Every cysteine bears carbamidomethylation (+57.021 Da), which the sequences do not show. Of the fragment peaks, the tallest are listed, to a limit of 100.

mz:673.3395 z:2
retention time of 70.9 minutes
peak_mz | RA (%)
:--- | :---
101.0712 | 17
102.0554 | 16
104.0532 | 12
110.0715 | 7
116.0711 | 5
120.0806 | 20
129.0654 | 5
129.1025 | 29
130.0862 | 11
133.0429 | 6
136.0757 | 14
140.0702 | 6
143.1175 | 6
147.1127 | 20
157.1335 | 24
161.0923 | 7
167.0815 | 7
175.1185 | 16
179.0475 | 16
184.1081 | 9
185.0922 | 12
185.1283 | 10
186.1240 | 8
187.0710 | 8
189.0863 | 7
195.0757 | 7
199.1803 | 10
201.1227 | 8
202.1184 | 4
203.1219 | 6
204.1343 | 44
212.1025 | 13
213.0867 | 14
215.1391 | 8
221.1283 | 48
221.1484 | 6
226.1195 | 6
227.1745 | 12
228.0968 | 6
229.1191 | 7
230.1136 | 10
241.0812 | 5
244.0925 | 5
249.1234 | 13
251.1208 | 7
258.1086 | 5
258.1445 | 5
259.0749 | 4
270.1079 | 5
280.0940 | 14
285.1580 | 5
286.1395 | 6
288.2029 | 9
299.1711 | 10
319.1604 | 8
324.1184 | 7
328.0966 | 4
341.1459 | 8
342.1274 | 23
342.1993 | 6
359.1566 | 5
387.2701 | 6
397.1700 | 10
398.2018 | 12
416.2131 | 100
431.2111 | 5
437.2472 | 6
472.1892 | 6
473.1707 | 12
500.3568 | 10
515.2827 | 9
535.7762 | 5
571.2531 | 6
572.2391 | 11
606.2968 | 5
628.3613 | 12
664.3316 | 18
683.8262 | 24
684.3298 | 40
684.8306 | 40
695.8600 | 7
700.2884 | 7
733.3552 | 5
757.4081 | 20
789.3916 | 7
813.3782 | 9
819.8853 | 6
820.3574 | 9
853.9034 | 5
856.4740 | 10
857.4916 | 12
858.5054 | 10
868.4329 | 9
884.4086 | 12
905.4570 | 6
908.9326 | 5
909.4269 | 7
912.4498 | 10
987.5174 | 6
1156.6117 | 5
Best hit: QTEMVELVPN[Deamidated]GK
Confidence: 99%
Competing matches: none close
Monoisotopic mass: 1344.6595 Da
Precursor mass error: +3.7 ppm
Cleavages seen: 10 of 11
Species: Mus musculus
Residues whose order the peaks leave open: Q1-T2
Interpreted peaks:
101.0712	a1+
102.0554	Imm-E
104.0532	Imm-M
129.1025	y1-H2O+
130.0862	y1-NH3+
147.1127	y1+
186.1240	y2-H2O+
202.1184	a2+
204.1343	y2+
212.1025	b2-H2O+
213.0867	b2-NH3+
230.1136	b2+
270.1079	internal PN[Deamidated]G
319.1604	y3+
341.1459	b3-H2O+
342.1274	b3-NH3+
342.1993	internal VEL
359.1566	b3+
398.2018	y4-H2O+
416.2131	y4+
472.1892	b4-H2O+
473.1707	b4-NH3+
515.2827	y5+
571.2531	b5-H2O+
572.2391	b5-NH3+
628.3613	y6+
664.3316	parent-H2O++
757.4081	y7+
813.3782	b7-H2O+
856.4740	y8+
912.4498	b8-H2O+
987.5174	y9+

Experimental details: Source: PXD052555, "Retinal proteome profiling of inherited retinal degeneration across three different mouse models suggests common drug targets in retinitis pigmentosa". organism=Mus musculus. Conditions of this sample: material: retina; genotype: wild type; health: healthy; time: postnatal day 38; setting: dark rearing to postnatal day 28, then cyclic light rearing for 9 days; sex: female. The protease here was trypsin. Acquired on Q Exactive with HCD.